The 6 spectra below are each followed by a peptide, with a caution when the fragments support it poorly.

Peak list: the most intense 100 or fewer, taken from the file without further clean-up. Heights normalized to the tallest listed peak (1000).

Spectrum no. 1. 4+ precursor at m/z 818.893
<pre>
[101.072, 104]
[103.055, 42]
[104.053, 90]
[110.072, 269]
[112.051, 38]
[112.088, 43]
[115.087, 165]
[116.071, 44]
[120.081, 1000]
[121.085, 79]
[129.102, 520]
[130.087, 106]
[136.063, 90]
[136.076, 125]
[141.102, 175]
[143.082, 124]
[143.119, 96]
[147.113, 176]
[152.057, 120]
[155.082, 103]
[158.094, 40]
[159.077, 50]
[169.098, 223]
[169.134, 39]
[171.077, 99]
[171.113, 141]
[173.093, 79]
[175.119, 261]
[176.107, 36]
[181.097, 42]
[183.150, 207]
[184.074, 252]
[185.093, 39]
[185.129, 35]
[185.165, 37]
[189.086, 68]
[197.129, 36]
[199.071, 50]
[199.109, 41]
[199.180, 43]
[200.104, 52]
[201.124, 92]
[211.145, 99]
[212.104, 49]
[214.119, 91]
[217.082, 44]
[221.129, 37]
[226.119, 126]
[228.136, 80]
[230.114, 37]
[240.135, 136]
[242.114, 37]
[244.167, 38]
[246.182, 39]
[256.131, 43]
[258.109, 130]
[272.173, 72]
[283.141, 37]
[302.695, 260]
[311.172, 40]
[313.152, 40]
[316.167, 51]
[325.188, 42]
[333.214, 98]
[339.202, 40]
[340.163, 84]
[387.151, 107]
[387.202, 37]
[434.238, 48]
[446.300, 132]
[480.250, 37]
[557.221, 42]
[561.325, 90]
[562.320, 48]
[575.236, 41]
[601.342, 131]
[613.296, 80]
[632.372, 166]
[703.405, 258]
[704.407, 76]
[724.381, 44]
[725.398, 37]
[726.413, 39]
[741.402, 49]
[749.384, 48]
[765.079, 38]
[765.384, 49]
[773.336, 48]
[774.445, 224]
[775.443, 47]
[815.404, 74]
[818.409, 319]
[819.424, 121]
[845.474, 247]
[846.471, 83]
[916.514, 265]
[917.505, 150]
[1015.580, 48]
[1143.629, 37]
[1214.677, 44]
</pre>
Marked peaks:
120.081  imm. F
129.102  y_1-H2O
916.514  y_10
703.405  y_7
845.474  y_9
774.445  y_8
147.113  y_1
446.300  y_4
258.109  b_3-H2O
387.151  b_4-H2O
130.087  y_1-NH3
171.077  b_2-H2O
333.214  y_3
214.119  internal AAA
561.325  y_5
846.471  y_9 isotope
228.136  internal GAV
121.085  imm. F isotope
704.407  y_7 isotope
189.086  b_2
200.104  internal AAG
316.167  internal PAF
212.104  internal SAA-H2O
773.336  b_8-H3PO4
1015.580  y_11
775.443  y_8 isotope
1214.677  y_14
575.236  b_6-H3PO4
246.182  y_2
387.202  internal PAFA
1143.629  y_13
230.114  internal SAA
Peptide call: STSEST[+79.9663]PTPTTPAFAATATSAAGAVAAAAADLSVK [less likely] or STSESTPT[+79.9663]PTTPAFAATATSAAGAVAAAAADLSVK [less likely] or STSESTPTPTT[+79.9663]PAFAATATSAAGAVAAAAADLSVK [less likely] or STS[+79.9663]ESTPTPTTPAFAATATSAAGAVAAAAADLSVK [less likely]
Observed mass: 3271.543 Da

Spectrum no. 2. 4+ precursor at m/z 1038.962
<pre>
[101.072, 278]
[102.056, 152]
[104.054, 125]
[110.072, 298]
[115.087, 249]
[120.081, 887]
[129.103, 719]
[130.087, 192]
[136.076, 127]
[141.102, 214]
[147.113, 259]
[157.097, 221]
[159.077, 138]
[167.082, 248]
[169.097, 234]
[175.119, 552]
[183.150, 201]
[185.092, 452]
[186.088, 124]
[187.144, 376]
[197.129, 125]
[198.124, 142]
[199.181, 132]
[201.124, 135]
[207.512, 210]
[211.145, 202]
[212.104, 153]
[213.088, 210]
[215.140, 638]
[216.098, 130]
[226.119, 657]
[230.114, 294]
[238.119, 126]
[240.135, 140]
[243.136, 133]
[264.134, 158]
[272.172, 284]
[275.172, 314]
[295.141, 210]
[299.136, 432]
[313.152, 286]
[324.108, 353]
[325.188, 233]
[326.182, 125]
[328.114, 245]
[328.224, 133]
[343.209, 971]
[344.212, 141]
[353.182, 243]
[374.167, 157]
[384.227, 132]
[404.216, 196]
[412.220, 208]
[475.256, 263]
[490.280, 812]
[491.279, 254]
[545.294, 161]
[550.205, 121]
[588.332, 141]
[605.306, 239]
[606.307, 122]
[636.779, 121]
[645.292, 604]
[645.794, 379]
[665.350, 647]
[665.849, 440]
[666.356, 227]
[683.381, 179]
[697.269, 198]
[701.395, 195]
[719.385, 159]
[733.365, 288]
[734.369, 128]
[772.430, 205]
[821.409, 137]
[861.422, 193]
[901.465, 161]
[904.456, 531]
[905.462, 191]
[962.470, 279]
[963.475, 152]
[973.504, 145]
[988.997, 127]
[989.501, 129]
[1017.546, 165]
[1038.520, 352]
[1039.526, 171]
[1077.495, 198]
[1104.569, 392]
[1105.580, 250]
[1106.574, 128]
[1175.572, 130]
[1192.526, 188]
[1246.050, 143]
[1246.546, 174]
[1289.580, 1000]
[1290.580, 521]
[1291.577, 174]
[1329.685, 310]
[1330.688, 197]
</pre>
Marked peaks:
1289.580  y_11
343.209  y_3
120.081  imm. F
490.280  y_4
645.292  y_11 2+
175.119  y_1
1290.580  y_11 isotope
645.794  y_11 2+ isotope
324.108  b_2
110.072  imm. H
733.365  y_6
962.470  y_8
101.072  imm. Q
491.279  y_4 isotope
328.114  internal PDD
605.306  y_5
1077.495  y_9
697.269  b_5
861.422  y_7
1192.526  y_10
1291.577  y_11 2nd isotope
374.167  internal TNGT
102.056  imm. E
963.475  y_8 isotope
344.212  y_3 isotope
734.369  y_6 isotope
326.182  y_3-NH3
606.307  y_5 isotope
636.779  y_11-NH3 2+
550.205  b_4
Peptide call: RS[+79.9663]PEFSTNGTDQAEQEVHLGSSALLEPDDTQQDFPAR [highly likely]
Calculated monoisotopic mass: 4151.8346 Da | From protein: Stress response protein nst1 (nst1, Q7S8V3) | Species: Neurospora crassa | Observed mass: 4151.819 Da | Order not shown by the fragments: R1-S2, P3-E4, S6-E26, P35-A36

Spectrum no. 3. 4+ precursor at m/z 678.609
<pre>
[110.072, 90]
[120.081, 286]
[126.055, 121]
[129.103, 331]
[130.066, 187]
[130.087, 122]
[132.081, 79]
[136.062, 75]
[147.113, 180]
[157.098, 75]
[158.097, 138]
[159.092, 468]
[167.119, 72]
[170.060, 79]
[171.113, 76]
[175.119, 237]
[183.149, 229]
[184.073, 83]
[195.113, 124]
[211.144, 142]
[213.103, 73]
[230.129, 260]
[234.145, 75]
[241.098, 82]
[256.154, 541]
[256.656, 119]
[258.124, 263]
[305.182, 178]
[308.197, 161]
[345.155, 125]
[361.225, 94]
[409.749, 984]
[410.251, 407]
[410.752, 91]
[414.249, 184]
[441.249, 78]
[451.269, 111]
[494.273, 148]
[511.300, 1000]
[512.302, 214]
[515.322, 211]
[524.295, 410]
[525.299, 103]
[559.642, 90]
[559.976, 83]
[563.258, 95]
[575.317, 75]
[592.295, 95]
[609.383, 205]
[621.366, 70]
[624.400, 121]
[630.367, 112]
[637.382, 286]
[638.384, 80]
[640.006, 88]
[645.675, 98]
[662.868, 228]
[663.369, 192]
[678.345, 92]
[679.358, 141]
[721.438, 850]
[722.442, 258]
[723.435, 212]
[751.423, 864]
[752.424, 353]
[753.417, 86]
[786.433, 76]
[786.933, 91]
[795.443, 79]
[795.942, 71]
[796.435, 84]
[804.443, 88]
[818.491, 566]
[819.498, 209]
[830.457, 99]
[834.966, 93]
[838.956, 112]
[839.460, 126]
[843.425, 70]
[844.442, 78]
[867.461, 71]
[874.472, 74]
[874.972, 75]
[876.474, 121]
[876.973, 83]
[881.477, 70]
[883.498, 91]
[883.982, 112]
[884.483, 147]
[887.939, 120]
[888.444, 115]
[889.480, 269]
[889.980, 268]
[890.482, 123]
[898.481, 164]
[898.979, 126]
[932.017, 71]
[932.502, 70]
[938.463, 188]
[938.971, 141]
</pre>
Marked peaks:
511.300  y_5
409.749  y_8 2+
751.423  b_8
721.438  y_7
818.491  y_8
256.154  y_5 2+
524.295  b_6
410.251  y_8 2+ isotope
752.424  b_8 isotope
129.103  internal VG-CO
637.382  b_7
722.442  y_7 isotope
175.119  y_1
183.149  internal PL-CO
662.868  b_14-H3PO4 2+
512.302  y_5 isotope
819.498  y_8 isotope
609.383  a_7
663.369  b_14-H3PO4 2+ isotope
938.463  b_19-H2O 2+
414.249  y_4
898.481  b_19-H3PO4 2+
308.197  internal PPL
494.273  y_5-NH3
211.144  internal PL
938.971  b_19-H2O 2+ isotope
898.979  b_19-H3PO4 2+ isotope
195.113  internal PP
887.939  b_18-H2O 2+
256.656  y_5 2+ isotope
888.444  b_18-H2O 2+ isotope
451.269  y_9-H2O 2+
525.299  b_6 isotope
361.225  y_7 2+
834.966  y_17-H3PO4 2+
883.498  y_18-H3PO4 2+
786.933  y_16-H3PO4 2+ isotope
410.752  y_8 2+ 2nd isotope
638.384  b_7 isotope
171.113  internal GI
786.433  y_16-H3PO4 2+
157.098  internal VG
167.119  internal PP-CO
932.017  y_19-H3PO4 2+
Peptide call: RGPVGGINPPPGRS[+79.9663]PTTATPPLPPAAR [highly likely]
Calculated monoisotopic mass: 2710.4068 Da | From protein: EF hand domain-containing protein (NCU09469, Q7SC12) | Species: Neurospora crassa | Observed mass: 2710.407 Da | Order not shown by the fragments: R1-G6, P9-T19, P21-L22, P24-A26

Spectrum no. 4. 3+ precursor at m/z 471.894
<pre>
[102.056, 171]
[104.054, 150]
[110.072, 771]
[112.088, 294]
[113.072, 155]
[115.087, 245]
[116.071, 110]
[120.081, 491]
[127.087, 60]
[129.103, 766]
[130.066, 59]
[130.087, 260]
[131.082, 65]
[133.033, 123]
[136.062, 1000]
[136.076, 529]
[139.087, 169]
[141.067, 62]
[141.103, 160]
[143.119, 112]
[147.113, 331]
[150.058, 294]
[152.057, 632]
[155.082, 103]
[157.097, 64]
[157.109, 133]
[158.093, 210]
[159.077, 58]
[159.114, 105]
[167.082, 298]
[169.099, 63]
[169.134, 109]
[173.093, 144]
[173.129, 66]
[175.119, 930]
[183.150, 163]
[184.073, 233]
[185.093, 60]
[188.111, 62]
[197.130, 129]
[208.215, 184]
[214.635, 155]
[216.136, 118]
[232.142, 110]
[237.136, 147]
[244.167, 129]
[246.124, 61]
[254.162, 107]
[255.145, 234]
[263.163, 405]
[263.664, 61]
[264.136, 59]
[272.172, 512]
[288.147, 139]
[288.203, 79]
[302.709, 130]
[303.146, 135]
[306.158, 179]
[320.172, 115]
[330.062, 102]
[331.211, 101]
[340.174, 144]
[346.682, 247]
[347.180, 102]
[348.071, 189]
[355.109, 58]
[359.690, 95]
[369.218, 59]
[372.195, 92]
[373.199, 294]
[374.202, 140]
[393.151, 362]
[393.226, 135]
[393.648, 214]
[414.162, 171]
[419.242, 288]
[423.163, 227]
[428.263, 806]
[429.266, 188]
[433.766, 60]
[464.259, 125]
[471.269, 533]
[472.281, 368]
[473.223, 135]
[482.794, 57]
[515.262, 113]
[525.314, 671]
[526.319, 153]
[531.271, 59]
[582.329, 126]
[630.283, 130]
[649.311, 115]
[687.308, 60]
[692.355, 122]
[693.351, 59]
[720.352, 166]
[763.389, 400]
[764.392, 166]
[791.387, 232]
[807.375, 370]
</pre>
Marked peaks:
175.119  y_1
428.263  y_4
525.314  y_5
136.076  imm. Y
263.163  y_5 2+
112.088  imm. R-NH3
791.387  b_7-H3PO4
158.093  y_1-NH3
429.266  y_4 isotope
720.352  b_6-H3PO4
214.635  y_4 2+
526.319  y_5 isotope
303.146  b_2-NH3
157.109  y_1-H2O
320.172  b_2
649.311  b_5-H3PO4
232.142  y_2
331.211  y_3
263.664  y_5 2+ isotope
Peptide call: YRYPS[+79.9663]AAPPVGR [almost certain]
Calculated monoisotopic mass: 1412.6602 Da | From protein: DUF8035 domain-containing protein (NCU08334, Q7SGS8) | Species: Neurospora crassa | Observed mass: 1412.660 Da | Order not shown by the fragments: Y1-R2, Y3-A7

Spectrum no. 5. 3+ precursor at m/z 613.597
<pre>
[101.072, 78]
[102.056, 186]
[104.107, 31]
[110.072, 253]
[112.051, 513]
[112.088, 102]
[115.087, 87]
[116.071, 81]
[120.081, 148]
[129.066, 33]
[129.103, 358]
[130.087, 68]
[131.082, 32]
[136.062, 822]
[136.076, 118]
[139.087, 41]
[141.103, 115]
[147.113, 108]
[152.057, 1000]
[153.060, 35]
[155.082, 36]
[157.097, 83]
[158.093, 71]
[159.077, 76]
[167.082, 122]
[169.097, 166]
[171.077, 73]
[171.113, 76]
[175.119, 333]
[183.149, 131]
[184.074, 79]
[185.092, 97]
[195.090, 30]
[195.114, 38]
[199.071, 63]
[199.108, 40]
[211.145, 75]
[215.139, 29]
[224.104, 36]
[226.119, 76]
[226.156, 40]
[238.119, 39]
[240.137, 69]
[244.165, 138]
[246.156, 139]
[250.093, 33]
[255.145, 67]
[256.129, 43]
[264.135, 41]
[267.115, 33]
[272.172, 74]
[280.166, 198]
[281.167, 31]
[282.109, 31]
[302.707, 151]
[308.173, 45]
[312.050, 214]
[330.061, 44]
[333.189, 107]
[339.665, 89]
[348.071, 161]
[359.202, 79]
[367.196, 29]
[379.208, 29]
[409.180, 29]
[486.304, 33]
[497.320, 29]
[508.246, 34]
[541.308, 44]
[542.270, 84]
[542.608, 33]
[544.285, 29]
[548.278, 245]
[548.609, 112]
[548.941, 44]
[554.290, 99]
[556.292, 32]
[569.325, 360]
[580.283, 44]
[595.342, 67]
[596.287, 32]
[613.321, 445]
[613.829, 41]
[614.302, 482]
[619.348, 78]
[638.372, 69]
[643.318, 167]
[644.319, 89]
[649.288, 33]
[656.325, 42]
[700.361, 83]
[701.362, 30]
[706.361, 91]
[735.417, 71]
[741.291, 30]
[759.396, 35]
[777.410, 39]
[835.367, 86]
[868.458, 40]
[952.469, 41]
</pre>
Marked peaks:
129.103  y_1-H2O
110.072  imm. H
102.056  imm. E
147.113  y_1
706.361  y_7
835.367  b_8-H3PO4
619.348  y_6
130.087  y_1-NH3
308.173  b_3
777.410  y_8
759.396  y_8-H2O
508.246  b_5
195.090  b_2
379.208  b_4
Peptide call: HGIAES[+79.9663]EEEASASSNLK [highly likely]
Calculated monoisotopic mass: 1837.7731 Da | From protein: RanBD1 domain-containing protein (NCU06644, Q1K6W4) | Species: Neurospora crassa | Observed mass: 1837.769 Da | Order not shown by the fragments: H1-G2, S6-E9, A12-L16

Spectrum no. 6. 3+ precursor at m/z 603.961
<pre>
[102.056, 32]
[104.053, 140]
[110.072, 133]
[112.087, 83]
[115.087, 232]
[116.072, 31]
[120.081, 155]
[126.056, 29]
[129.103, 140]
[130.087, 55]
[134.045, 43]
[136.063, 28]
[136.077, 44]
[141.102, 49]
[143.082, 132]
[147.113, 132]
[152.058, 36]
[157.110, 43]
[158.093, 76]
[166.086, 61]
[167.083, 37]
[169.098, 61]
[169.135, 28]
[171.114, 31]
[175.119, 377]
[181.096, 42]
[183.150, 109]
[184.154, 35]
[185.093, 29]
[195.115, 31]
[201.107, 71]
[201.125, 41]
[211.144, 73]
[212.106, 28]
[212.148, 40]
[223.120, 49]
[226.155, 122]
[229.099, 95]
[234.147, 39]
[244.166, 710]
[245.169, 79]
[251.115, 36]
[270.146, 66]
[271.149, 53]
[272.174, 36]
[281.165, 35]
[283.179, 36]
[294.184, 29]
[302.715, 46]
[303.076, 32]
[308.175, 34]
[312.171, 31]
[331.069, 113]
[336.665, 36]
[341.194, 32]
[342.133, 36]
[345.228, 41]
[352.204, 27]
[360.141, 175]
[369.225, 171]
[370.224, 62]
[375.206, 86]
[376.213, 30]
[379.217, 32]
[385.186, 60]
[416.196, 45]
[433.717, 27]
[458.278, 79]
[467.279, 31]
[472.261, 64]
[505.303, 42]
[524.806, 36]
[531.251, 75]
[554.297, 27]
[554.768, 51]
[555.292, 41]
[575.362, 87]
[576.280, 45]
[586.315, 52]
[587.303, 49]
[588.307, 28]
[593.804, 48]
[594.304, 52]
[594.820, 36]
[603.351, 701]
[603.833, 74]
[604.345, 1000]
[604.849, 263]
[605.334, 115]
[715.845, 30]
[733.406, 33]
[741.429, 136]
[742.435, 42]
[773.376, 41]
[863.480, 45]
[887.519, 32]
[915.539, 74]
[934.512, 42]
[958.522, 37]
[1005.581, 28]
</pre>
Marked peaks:
175.119  y_1
369.225  y_3
104.053  imm. M
112.087  imm. R-NH3
158.093  y_1-NH3
270.146  y_5-H3PO4 2+
385.186  b_7 2+
587.303  b_11 2+
416.196  y_7 2+
157.110  y_1-H2O
167.083  b_2-H2O
336.665  b_6 2+
272.174  y_2
733.406  y_7-H3PO4
185.093  b_2
433.717  b_8 2+
352.204  y_3-NH3
Peptide call: SPM[+15.9949]SRPPPLPPTS[+79.9663]PPR [more likely than not] or SPM[+15.9949]SRPPPLPPT[+79.9663]SPPR [less likely]
From protein: SH3 domain-containing protein (NCU07012, Q7S8D4) | Species: Neurospora crassa | Observed mass: 1808.861 Da

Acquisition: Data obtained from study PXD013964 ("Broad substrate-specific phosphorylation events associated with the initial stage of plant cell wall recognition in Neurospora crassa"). Derived from Neurospora crassa. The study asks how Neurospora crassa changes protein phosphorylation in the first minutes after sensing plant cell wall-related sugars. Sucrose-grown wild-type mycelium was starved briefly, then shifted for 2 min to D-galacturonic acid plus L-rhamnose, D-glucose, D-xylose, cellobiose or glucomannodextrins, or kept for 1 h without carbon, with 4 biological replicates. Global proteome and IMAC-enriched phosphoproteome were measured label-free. The digesting enzyme was trypsin. Mass spectrometer used: Q Exactive.